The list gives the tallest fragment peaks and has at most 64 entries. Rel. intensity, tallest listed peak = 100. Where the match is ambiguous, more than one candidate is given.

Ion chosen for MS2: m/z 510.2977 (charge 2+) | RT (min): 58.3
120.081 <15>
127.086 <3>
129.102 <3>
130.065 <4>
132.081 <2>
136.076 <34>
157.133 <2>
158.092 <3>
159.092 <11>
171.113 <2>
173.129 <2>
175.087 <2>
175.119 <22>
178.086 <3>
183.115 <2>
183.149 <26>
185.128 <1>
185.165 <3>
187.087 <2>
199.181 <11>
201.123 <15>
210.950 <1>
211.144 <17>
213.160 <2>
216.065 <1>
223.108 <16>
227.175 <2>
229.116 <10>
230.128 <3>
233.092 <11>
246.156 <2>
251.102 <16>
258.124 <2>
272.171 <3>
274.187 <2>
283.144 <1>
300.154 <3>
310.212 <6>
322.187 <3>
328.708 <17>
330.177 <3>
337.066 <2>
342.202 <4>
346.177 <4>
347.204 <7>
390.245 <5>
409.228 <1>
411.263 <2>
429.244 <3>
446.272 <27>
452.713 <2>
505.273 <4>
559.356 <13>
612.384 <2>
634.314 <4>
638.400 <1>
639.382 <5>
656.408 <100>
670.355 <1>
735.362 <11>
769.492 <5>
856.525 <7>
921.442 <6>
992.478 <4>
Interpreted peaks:
* 175.119 = y1 +R
* 246.156 = y2 +A
* 347.204 = y3 +T
* 446.272 = y4 +V
* 559.356 = y5 +I
* 656.408 = y6 +P
* 328.708 = y6++
* 769.492 = y7 +I
* 856.525 = y8 +S
* 251.102 = b2 +YS
* 158.092 = y1-NH3
* 330.177 = y3-NH3
* 429.244 = y4-NH3
* 638.400 = y6-H2O
* 639.382 = y6-NH3
* 233.092 = b2-H2O
* 346.177 = b3-H2O
* 223.108 = a2
* 173.129 = int SI-CO
* 183.115 = int SI-H2O
* 183.149 = int IP-CO
* 185.165 = int IV-CO
* 201.123 = int SI
* 211.144 = int IP
* 213.160 = int IV
* 310.212 = int PIV
* 411.263 = int SIPI
* 136.076 = imm Y
Peptide call: YSIPIVTAR 0.99
Elemental formula: C47H78N12O13
Explained intensity: 73%
Bonds covered: 8 of 8
Taxon: Salpingoeca rosetta

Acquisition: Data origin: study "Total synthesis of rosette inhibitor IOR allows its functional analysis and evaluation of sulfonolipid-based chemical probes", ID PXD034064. Proteolysis was carried out with trypsin.